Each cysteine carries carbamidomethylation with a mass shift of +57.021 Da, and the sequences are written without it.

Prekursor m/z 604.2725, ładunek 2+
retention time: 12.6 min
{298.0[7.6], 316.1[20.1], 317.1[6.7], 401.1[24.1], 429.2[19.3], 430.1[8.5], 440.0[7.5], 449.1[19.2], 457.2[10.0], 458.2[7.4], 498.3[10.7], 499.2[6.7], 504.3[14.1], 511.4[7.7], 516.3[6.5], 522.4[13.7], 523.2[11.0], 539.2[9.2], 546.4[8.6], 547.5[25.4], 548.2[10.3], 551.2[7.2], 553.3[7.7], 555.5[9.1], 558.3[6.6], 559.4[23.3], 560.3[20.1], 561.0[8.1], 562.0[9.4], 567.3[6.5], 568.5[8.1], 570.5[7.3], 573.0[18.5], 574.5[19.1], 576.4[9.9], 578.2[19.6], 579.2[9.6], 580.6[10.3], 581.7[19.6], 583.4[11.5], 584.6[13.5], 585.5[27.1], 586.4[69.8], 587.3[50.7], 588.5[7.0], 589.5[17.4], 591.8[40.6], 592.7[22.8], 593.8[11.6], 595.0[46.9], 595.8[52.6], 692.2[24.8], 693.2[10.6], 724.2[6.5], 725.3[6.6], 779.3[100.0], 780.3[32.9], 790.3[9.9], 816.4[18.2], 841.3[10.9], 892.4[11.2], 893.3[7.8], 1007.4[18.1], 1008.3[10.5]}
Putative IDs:
- LSDISNENCR (almost certain, 99%)
Modifications: only the fixed ones; Elemental formula: C46H78N16O20S; Theoretical neutral mass: 1206.5299 Da; Matched intensity: 37%; Bonds covered: 6 of 9; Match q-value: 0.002; Organism: Mus musculus; Observed mass: 1206.530 Da
Interpreted peaks:
y6: 779.3
p-H2O++: 595.0
y6 isotope: 780.3
y5: 692.2
a4: 401.1
b3: 316.1
y4: 578.2
b4: 429.2
y3: 449.1
y8: 1007.4
y8++: 504.3
y7: 892.4
b5-H2O: 498.3
y5 isotope: 693.2
y8 isotope: 1008.3
y4 isotope: 579.2
y7 isotope: 893.3
b3-H2O: 298.0
b5: 516.3

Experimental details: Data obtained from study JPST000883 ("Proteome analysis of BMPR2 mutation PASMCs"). organism=Mus musculus. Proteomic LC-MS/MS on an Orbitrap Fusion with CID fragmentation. The sample: material: pulmonary artery smooth muscle cells; genotype: BMPR2 mutant, PERK conditional knockout; treatment: hypoxia. Enzymatic digestion was performed using trypsin. Acquisition instrument: Orbitrap Fusion ETD. MS2 resolution: low (0.5 m/z tolerance).